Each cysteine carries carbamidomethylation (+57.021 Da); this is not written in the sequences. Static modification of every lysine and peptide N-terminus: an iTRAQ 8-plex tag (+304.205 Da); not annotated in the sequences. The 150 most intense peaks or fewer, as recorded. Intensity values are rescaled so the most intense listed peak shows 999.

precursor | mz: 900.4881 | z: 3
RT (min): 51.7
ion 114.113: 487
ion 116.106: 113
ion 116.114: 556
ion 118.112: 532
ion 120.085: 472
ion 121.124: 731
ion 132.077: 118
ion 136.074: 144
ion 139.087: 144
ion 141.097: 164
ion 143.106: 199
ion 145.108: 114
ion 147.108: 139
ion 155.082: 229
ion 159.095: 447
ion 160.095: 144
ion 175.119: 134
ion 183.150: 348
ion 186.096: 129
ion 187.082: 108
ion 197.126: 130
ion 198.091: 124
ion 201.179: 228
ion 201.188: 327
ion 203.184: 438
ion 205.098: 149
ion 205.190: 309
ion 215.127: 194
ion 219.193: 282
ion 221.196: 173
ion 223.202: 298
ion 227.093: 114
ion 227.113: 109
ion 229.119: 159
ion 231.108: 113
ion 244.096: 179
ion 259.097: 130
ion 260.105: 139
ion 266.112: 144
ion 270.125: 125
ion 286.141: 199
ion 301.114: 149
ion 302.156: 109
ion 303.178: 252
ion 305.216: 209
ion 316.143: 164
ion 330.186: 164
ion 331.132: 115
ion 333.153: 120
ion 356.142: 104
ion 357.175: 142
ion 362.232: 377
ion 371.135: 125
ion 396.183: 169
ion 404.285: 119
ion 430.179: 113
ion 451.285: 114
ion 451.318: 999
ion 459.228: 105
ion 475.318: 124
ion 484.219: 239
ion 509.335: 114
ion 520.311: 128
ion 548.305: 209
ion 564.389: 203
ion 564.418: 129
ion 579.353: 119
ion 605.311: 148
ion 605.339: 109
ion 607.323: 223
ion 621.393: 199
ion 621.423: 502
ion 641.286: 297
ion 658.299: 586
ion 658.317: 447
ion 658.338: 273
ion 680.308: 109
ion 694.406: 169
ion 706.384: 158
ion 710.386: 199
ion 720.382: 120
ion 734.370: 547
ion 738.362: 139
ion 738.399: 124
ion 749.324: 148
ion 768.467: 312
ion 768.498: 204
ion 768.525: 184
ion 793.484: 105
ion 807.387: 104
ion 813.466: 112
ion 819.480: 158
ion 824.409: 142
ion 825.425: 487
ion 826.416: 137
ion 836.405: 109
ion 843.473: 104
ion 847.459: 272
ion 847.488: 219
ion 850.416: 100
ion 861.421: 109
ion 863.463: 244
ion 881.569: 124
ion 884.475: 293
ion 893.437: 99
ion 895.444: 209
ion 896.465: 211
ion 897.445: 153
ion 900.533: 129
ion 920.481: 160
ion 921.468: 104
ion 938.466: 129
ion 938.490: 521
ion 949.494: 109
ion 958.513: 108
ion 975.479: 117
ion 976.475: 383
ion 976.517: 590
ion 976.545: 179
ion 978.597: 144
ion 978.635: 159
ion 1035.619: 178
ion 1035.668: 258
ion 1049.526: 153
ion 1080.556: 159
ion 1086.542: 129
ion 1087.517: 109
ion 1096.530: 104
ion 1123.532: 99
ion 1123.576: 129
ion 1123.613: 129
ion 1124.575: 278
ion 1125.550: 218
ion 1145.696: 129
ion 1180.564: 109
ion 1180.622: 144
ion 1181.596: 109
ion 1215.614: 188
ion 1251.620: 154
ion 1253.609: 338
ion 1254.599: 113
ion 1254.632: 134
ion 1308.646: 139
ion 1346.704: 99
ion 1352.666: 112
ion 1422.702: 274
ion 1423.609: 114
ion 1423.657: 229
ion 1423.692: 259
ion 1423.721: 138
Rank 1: GWGELEFGAGDLQGPLFGLK [0.99]
Modifications: only the fixed ones | Calculated mass: 2698.4580 Da | Explained intensity: 25% | Bonds covered: 16 of 19 | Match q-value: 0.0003 | Organism: Felis catus | Precursor neutral mass: 2698.442 Da
Matched peaks:
114.11,reporter
116.11,reporter
116.11,reporter
118.11,reporter
286.14,internal GDL
301.11,internal GAGD
333.15,internal FGAG
357.18,internal DLQ
362.23,b1
451.32,y1
520.31,a2
548.31,b2
605.34,b3
621.42,y3
706.38,a4
734.37,b4
768.50,y4
847.46,b5
881.57,y5
976.52,b6
978.64,y6
1035.67,y7
1123.58,b7
1251.62,b9
1308.65,b10
1423.66,b11

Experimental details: The origin of the sample is Felis catus. The sample: time: 7 days post-infection. Protein cleavage by trypsin. Spectrometer: TripleTOF 5600.